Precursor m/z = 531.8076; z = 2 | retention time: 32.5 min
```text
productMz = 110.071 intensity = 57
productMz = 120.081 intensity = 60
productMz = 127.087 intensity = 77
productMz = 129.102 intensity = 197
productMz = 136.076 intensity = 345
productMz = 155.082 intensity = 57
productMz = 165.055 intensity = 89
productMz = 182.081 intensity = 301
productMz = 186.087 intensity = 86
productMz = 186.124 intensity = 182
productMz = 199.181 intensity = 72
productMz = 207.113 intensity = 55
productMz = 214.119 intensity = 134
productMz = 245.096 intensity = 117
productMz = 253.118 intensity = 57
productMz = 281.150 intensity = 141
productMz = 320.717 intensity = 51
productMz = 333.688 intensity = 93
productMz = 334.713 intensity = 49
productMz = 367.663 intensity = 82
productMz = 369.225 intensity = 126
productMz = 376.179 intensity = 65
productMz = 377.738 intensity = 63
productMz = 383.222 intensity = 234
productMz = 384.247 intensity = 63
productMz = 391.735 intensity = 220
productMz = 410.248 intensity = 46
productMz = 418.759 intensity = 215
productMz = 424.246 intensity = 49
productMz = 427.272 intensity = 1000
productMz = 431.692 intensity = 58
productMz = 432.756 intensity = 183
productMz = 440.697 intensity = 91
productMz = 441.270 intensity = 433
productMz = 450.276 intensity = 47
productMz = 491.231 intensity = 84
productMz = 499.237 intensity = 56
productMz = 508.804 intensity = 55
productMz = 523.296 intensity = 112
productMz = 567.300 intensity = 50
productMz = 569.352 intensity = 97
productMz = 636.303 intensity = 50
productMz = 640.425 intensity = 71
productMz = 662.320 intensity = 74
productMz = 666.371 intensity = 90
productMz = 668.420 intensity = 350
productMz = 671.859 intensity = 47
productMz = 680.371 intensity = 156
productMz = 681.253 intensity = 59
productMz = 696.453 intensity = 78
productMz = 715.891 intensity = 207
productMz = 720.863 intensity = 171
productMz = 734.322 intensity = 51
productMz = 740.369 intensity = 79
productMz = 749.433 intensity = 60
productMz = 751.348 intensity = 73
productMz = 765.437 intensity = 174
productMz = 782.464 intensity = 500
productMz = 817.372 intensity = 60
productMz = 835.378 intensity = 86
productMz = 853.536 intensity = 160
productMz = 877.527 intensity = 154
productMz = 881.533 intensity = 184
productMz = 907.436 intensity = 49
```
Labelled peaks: y1 at 182.081, y2 at 281.150, y6 at 749.433, y7 at 877.527, b2 at 186.087, b5 at 569.352, b6 at 668.420, b6++ at 334.713, b7 at 782.464, b7++ at 391.735, b8 at 881.533, b8++ at 441.270, b7-NH3 at 765.437, b7-NH3++ at 383.222, b8-NH3++ at 432.756, a6 at 640.425, a8 at 853.536, parent-NH3++ at 523.296, internal-VN-CO at 186.124, internal-VN at 214.119, imm(Y) at 136.076
Proposed sequence: GQKRVVNVY - 99%
PTMs: none | Mass error: +2.3 ppm | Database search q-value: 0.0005 | Taxon: Homo sapiens | Order not shown by the fragments: G1-Q2, R4-V5

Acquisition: The sample under study is from Homo sapiens. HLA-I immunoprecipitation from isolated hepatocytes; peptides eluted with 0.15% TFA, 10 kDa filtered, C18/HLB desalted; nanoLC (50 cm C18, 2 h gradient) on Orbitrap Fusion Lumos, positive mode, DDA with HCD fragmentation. The sample: extract: HLA-I bound peptides (immunoprecipitation). Digestion enzyme: none used. Instrument and fragmentation method: Orbitrap Fusion Lumos, HCD.